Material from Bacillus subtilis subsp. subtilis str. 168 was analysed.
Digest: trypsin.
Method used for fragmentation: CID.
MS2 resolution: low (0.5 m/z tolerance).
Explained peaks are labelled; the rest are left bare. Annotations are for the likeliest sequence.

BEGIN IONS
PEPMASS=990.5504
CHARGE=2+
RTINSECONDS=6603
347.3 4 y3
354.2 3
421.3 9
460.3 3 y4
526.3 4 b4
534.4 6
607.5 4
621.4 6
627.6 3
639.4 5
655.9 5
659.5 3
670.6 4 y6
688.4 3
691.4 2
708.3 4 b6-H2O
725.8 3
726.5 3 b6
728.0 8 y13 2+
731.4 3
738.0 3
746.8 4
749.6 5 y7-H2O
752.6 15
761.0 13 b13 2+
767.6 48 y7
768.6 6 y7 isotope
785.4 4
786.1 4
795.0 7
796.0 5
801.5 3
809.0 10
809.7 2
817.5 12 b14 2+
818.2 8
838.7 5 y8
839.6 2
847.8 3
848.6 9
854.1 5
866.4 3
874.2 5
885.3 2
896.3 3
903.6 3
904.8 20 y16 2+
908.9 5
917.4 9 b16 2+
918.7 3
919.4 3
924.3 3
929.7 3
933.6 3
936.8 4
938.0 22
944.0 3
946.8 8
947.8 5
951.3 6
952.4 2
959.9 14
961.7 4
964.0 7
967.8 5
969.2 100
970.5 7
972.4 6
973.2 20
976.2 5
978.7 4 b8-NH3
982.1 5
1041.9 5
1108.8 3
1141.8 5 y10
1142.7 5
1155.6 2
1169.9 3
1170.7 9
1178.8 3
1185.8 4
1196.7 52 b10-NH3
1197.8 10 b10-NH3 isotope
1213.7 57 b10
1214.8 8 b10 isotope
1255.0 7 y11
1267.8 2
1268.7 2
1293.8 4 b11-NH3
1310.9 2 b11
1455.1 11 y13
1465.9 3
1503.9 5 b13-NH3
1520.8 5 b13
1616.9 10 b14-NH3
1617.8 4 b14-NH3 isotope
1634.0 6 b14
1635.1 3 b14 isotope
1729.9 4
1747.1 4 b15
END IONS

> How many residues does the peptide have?
Residues: 17.

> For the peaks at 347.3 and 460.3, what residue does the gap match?
The step is 113.0; leucine or isoleucine (L/I) has residue mass 113.1 and matches it.

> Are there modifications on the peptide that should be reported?
Yes. Modification(s): carbamylation on the N-terminus.

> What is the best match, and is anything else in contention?
* (carb)-ETHDTVIRFAPPLIISK [85%]

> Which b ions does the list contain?
b4, b6, b10, b11, b13, b14, b15 and b16.

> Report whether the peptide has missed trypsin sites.
The chain stayed uncut after R8, which makes 1.